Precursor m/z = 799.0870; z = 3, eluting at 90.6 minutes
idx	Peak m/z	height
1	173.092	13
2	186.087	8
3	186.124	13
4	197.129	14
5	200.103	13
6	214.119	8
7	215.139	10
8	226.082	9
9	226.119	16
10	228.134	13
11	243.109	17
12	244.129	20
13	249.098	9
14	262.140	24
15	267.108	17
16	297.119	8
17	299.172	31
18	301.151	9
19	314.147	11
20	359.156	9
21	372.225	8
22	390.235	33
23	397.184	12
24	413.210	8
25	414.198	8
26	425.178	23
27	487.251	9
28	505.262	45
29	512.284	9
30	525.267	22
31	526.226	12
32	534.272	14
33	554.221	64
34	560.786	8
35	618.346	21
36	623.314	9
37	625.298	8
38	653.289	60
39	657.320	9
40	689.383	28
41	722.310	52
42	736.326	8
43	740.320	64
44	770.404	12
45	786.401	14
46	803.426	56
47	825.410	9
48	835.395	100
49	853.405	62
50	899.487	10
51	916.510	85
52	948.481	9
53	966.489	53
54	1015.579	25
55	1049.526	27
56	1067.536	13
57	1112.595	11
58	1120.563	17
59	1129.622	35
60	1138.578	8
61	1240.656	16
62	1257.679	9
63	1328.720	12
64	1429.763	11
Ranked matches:
- SAEHEVSILTAQNVLNAIDKDK, secure
Calculated mass: 2394.2391 Da
Bonds covered: 17 of 21
From protein: D-alanine--D-alanine ligase (ddl, P63891)
Location: 14-35
Organism: Staphylococcus aureus
Neutral mass: 2394.239 Da
Order taken from the database: S1-H4, D21-K22
Assigned peaks:
173.09	int(TA)
186.09	int(NA)
186.12	int(NV-CO)
197.13	int(LT-H2O)
200.10	int(AQ)
214.12	int(NV)
215.14	int(LT)
228.13	int(LN)
243.11	int(QN)
244.13	y2-H2O
249.10	int(EH-H2O)
262.14	y2
267.11	int(EH)
299.17	int(LNA)
301.15	int(TAQ)
314.15	int(AQN)
359.16	int(DKD)
372.23	y3-H2O
390.24	y3
397.18	a4
414.20	int(NAID)
425.18	b4
487.25	y4-H2O
505.26	y4
525.27	b10-H2O++
526.23	a5
534.27	b10++
554.22	b5
560.79	b11-H2O++
618.35	y5
625.30	a6
653.29	b6
689.38	y6
722.31	b7-H2O
740.32	b7
786.40	y7-NH3
803.43	y7
825.41	a8
835.40	b8-H2O
853.41	b8
899.49	y8-NH3
916.51	y8
948.48	b9-H2O
966.49	b9
1015.58	y9
1049.53	b10-H2O
1067.54	b10
1112.60	y10-NH3
1120.56	b11-H2O
1129.62	y10
1138.58	b11
1240.66	y11-NH3
1257.68	y11
1328.72	y12
1429.76	y13

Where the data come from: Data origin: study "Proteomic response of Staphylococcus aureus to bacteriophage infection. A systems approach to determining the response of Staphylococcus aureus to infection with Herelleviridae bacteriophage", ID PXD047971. Sample from Staphylococcus aureus. Recorded for this sample: strain: SA191REV (sequence type 239); material: cells; medium: LB. The proteins were cleaved with trypsin. Mass spectrometer used: Q Exactive HF.